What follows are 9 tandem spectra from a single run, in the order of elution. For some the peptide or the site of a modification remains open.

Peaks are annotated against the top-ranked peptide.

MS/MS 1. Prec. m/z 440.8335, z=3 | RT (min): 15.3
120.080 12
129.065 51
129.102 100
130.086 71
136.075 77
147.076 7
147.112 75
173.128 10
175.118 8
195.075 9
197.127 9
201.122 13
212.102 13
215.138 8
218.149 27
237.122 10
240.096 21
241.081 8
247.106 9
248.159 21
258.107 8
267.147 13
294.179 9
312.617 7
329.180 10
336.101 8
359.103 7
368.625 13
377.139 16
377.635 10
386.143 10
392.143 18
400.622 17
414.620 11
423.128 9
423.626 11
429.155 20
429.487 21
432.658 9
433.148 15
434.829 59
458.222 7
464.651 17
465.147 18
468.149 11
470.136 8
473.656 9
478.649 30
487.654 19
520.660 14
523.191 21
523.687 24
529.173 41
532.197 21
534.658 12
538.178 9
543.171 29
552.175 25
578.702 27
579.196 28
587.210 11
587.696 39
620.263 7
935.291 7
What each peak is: 147.112: y1, 218.149: y2, 386.143: y6++, 532.197: y8++, 258.107: b2, 129.102: y1-H2O, 130.086: y1-NH3, 201.122: y2-NH3, 329.180: y3-H2O, 458.222: y4-NH3, 377.139: y6-H2O++, 523.191: y8-H2O++, 523.687: y8-NH3++, 240.096: b2-H2O, 241.081: b2-NH3, 434.829: p-H2O+++, 136.075: Imm-Y
Call: EQYEEEQEAK + a calcium ion in place of two protons (+37.947 Da) (site open) - 40%

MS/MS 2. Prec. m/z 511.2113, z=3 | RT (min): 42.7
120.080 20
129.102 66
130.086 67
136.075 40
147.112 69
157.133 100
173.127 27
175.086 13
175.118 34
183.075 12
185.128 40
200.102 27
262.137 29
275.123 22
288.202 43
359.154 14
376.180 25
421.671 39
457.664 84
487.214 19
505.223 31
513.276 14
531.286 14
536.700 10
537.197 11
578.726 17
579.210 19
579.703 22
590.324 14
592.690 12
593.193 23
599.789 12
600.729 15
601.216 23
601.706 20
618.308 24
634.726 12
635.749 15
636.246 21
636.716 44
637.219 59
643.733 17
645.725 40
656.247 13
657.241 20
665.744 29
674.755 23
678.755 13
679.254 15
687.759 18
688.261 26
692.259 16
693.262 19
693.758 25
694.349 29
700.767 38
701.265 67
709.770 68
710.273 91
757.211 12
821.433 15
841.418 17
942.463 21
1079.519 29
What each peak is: 147.112: y1, 262.137: y2, 376.180: y3, 505.223: y4, 618.308: y5, 709.770: y12++, 185.128: b2, 129.102: y1-H2O, 130.086: y1-NH3, 359.154: y3-NH3, 487.214: y4-H2O, 536.700: y9-H2O++, 601.216: y10-H2O++, 601.706: y10-NH3++, 665.744: y11-NH3++, 700.767: y12-H2O++, 701.265: y12-NH3++, 157.133: a2, 537.197: y9-H2O++ M+1, 710.273: y12++ M+1
Call: LAQESTMDIENDK, carrying a calcium ion in place of two protons (+37.947 Da) at an undetermined site - 90%

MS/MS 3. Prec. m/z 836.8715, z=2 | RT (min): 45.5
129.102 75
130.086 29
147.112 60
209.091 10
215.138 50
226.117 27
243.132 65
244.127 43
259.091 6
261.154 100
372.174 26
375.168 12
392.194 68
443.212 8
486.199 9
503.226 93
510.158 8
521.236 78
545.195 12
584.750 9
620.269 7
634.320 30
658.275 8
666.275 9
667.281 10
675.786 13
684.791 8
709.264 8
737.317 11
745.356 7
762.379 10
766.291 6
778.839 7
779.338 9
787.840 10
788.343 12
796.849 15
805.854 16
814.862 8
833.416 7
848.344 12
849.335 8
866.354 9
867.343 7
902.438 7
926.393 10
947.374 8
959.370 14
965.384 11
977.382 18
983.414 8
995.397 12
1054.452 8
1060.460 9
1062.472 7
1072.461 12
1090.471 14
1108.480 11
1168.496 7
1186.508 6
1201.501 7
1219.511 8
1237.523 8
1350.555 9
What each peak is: no ion series assigned
Call: unassigned

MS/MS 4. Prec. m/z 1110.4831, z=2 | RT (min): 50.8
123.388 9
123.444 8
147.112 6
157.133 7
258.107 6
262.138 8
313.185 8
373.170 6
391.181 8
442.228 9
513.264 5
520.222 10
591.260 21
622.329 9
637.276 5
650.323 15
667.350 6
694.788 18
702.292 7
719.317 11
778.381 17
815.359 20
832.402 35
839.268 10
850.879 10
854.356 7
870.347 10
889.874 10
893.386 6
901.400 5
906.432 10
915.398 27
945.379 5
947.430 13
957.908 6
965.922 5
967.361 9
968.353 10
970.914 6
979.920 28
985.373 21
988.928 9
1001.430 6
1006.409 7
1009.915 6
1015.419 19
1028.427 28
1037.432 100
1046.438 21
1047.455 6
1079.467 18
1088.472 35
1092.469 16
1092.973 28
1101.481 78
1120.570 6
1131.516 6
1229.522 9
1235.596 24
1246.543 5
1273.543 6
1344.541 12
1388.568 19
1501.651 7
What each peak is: 147.112: y1, 262.138: y2, 391.181: y3, 520.222: y4, 591.260: y5, 719.317: y6, 832.402: y7, 985.373: y8, 854.356: y14++, 889.874: y15++, 313.185: b3, 442.228: b4, 513.264: b5, 650.323: b6, 778.381: b7, 906.432: b8, 1120.570: b10, 1235.596: b11, 1388.568: b12, 694.788: b12++, 1501.651: b13, 815.359: b14++, 850.879: b15++, 915.398: b16++, 979.920: b17++, 1037.432: b18++, 373.170: y3-H2O, 702.292: y6-NH3, 967.361: y8-H2O, 968.353: y8-NH3, 1009.915: y17-NH3++, 970.914: b17-H2O++, 1028.427: b18-H2O++, 157.133: a2, 622.329: a6, 1101.481: p-H2O++, 258.107: internal-QE
Call: ALQEAHQQTLDDLQAEEDK plus a calcium ion in place of two protons (+37.947 Da), site not determined - 90%

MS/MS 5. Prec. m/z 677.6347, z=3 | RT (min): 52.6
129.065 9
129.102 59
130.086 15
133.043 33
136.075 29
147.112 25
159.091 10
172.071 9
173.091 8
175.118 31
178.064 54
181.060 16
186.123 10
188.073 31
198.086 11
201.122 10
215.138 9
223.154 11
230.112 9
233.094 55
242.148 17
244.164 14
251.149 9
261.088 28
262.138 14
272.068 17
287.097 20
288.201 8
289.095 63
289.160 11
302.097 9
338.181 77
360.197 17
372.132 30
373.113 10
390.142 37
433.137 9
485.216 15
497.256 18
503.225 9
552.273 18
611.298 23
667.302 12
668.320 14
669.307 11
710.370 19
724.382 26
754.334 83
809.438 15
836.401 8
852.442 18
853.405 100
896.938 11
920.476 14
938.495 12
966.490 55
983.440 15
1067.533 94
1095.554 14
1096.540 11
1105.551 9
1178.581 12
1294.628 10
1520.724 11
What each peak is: 175.118: y1, 289.160: y2, 360.197: y3, 497.256: y4, 611.298: y5, 724.382: y6, 852.442: y7, 261.088: b2, 433.137: b4, 233.094: a2
Call: MEGDLNEM[Oxidation]EIQLNHANR as its M+1 isotope - 40%; alternatively MEGDLN[Deamidated]EM[Oxidation]EIQLNHANR - 25%; alternatively MEGDLNEM[Oxidation]EIQ[Deamidated]LNHANR - 15%

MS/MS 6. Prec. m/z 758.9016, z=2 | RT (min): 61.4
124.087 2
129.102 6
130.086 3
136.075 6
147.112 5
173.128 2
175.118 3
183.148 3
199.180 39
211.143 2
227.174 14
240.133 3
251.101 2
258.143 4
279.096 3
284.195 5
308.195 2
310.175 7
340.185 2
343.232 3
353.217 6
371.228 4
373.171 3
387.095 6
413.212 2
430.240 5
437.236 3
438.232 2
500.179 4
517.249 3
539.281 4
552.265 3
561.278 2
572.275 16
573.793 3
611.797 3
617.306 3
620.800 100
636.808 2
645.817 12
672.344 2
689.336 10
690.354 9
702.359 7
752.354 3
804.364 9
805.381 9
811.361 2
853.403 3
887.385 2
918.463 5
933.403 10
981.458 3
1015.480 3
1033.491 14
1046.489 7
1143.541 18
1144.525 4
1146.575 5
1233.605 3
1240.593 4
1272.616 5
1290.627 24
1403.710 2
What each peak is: no ion series assigned
Call: no peptide assigned

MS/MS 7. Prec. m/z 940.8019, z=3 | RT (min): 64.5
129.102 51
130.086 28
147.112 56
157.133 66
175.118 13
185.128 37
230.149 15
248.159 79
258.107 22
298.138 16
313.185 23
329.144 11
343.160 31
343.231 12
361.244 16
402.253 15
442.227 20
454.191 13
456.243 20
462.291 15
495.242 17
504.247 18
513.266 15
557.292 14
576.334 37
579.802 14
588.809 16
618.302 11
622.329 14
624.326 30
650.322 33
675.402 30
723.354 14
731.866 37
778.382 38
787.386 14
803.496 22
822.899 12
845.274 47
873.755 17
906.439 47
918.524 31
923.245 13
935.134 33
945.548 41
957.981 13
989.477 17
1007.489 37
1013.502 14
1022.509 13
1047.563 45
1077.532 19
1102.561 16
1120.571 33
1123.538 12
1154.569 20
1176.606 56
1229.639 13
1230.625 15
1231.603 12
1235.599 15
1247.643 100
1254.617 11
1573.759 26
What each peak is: 147.112: y1, 248.159: y2, 361.244: y3, 462.291: y4, 576.334: y5, 675.402: y6, 803.496: y7, 402.253: y7++, 918.524: y8, 1047.563: y9, 1176.606: y10, 588.809: y10++, 1247.643: y11, 624.326: y11++, 957.981: y17++, 1154.569: y20++, 1254.617: y22++, 185.128: b2, 313.185: b3, 442.227: b4, 513.266: b5, 650.322: b6, 778.382: b7, 906.439: b8, 1007.489: b9, 504.247: b9++, 1120.571: b10, 1235.599: b11, 618.302: b11++, 723.354: b13++, 1573.759: b14, 787.386: b14++, 822.899: b15++, 129.102: y1-H2O, 130.086: y1-NH3, 230.149: y2-H2O, 343.231: y3-H2O, 579.802: y10-H2O++, 1229.639: y11-H2O, 1230.625: y11-NH3, 1013.502: y18-NH3++, 1077.532: y19-NH3++, 989.477: b9-H2O, 495.242: b9-H2O++, 1102.561: b10-H2O, 157.133: a2, 622.329: a6, 935.134: p-NH3+++, 258.107: internal-QE, 329.144: internal-QEA, 454.191: internal-DD[Dehydrated]LQ
Call: ALQEAHQQTLDD[Dehydrated]LQAEEDKVNTLTK - 85%
Modified residues: dehydration on D12
Residues the ladder does not order: A1-L2, D12-L13

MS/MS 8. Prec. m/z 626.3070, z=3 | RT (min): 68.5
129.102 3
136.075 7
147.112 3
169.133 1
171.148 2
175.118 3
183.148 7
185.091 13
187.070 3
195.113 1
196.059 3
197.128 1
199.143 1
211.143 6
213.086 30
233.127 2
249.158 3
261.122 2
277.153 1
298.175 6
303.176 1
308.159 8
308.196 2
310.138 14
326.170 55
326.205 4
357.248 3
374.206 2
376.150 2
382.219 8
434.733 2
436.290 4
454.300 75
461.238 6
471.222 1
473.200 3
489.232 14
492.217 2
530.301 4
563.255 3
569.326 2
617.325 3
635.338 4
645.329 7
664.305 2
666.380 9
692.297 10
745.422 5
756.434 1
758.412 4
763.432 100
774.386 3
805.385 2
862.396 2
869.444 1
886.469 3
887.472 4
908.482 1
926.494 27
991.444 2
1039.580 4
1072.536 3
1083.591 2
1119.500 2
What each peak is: 175.118: y1, 303.176: y2, 530.301: y4, 645.329: y5, 758.412: y6, 886.469: y7, 1072.536: y9, 492.217: b5, 563.255: b6, 692.297: b7, 805.385: b8, 862.396: b9, 991.444: b10, 1119.500: b11, 869.444: y7-NH3, 434.733: y7-H2O++, 664.305: a7
Call: HAD[Dehydrated]SVAELGEQIDNLQR - 25%; alternatively HADS[Dehydrated]VAELGEQIDNLQR - 10%
The site of the modification is ambiguous.

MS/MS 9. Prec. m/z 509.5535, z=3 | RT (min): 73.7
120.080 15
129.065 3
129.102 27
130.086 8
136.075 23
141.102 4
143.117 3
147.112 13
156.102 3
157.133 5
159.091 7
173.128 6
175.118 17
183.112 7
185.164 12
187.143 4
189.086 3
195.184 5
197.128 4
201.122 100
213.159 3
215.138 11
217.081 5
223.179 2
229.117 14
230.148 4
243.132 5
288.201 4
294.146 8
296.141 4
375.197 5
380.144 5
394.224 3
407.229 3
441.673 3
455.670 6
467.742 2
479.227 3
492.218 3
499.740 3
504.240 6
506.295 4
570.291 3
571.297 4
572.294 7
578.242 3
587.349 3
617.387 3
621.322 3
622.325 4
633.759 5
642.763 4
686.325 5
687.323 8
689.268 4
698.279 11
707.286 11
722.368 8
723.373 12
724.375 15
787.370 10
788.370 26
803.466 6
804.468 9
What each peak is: 175.118: y1, 375.197: y3, 504.240: y4, 578.242: y9++, 642.763: y10++, 707.286: y11++, 243.132: b2, 633.759: y10-H2O++, 698.279: y11-H2O++, 215.138: a2
Call: IEELEEEIEAER plus a calcium ion in place of two protons (+37.947 Da), site not determined - 20%; alternatively IEELEEELEAER and a calcium ion in place of two protons (+37.947 Da), position not fixed by the fragments - 20%
Leucine and isoleucine cannot be told apart here.

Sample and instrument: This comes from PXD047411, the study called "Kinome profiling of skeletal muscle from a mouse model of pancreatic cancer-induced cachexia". The sample derives from Mus musculus. The study examines how pancreatic cancer-induced cachexia changes the active kinome of skeletal muscle. Mice received orthotopic pancreatic cancer cells or a sham surgery. Quadriceps muscle was collected when tumour-bearing mice showed cachexia and was profiled by kinase inhibitor bead enrichment and LC-MS/MS. Conditions of this sample: strain: C57BL/6J; material: quadriceps muscle; extract: multiplexed kinase inhibitor bead enrichment. The proteins underwent trypsin digestion. For these measurements the instrument was Q Exactive HF and fragmentation was done by HCD.